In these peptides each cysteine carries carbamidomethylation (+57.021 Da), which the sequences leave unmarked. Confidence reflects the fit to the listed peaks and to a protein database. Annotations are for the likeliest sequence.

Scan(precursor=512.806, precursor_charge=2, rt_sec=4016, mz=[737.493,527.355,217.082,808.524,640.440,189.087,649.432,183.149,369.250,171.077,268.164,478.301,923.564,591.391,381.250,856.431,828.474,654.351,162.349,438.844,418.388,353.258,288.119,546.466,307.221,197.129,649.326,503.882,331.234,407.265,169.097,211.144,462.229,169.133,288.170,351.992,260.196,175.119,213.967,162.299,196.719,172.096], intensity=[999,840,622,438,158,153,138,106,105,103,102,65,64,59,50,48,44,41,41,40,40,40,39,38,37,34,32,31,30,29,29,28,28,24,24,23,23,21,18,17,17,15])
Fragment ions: 169.10 -> AP internal | 169.13 -> PV-CO internal | 183.15 -> PL-CO internal | 189.09 -> a2 | 197.13 -> PV internal | 211.14 -> PL internal | 217.08 -> b2 | 260.20 -> y2 | 268.16 -> PVA internal | 288.12 -> b3 | 331.23 -> y3 | 369.25 -> y7++ | 381.25 -> LPVA internal | 407.27 -> PLPV internal | 478.30 -> PLPVA internal | 527.36 -> y5 | 591.39 -> PLPVAL internal | 640.44 -> y6 | 737.49 -> y7 | 808.52 -> y8 | 923.56 -> y9
Proposed sequence: TDAPLPVALK - 99%
Bonds covered: 7 of 9 | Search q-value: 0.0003 | From protein: Rootletin isoform X1 (crocc, A0A6P6PJ96) | Position in protein: 1473-1482 | Order taken from the database: P6-V7, L9-K10

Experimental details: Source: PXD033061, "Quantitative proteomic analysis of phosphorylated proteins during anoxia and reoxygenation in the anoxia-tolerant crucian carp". The specimen is from Carassius carassius. Experimental condition: material: brain; extract: phosphopeptides (TiO2 enrichment). Proteins were digested with trypsin. Analysis was carried out on Q Exactive.